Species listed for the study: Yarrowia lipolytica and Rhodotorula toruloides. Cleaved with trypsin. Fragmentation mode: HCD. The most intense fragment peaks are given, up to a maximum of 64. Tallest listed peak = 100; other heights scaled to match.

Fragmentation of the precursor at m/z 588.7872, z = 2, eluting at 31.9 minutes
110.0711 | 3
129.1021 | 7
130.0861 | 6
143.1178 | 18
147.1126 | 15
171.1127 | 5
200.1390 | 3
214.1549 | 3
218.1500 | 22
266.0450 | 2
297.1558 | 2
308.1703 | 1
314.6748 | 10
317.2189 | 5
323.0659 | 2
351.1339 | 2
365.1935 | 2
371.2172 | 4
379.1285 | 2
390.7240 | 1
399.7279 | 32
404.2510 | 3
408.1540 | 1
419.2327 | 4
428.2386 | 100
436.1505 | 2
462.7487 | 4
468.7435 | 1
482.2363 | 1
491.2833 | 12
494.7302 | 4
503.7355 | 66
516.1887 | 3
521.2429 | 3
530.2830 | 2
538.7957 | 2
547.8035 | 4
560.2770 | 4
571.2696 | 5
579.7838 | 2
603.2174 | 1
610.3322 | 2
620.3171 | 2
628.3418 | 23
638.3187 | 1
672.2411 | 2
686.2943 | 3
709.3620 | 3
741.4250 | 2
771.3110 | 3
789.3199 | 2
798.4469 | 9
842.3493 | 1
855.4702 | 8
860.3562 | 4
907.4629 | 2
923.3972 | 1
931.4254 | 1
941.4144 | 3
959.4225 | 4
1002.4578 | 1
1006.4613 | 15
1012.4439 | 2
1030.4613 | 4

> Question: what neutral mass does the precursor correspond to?
Multiplying (m/z − 1.00728) by 2 gives a neutral mass of 1175.560 Da.

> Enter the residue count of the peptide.
The peptide is 12 residues long.

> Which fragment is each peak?
147.1126: y1 +K
218.1500: y2 +A
317.2189: y3 +V
404.2510: y4 +S
491.2833: y5 +S
628.3418: y6 +H
314.6748: y6++
741.4250: y7 +I
371.2172: y7++
798.4469: y8 +G
399.7279: y8++
855.4702: y9 +G
428.2386: y9++
1006.4613: y10 +C[+47.9847]
503.7355: y10++
560.2770: y11++ +L
171.1127: b2 +GL
379.1285: b4 +C[+47.9847]G
436.1505: b5 +G
686.2943: b7 +IH
860.3562: b9 +SS
959.4225: b10 +V
1030.4613: b11 +A
129.1021: y1-H2O
130.0861: y1-NH3
200.1390: y2-H2O
610.3322: y6-H2O
390.7240: y8-H2O++
419.2327: y9-H2O++
494.7302: y10-H2O++
842.3493: b9-H2O
941.4144: b10-H2O
1012.4439: b11-H2O
143.1178: a2
351.1339: a4
408.1540: a5
931.4254: a10
579.7838: p-H2O++
266.0450: C[+47.9847]GG internal
308.1703: GIH internal
365.1935: GGIH internal
110.0711: imm. H

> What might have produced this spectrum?
GLC[+47.9847]GGIHSSVAK - 0.90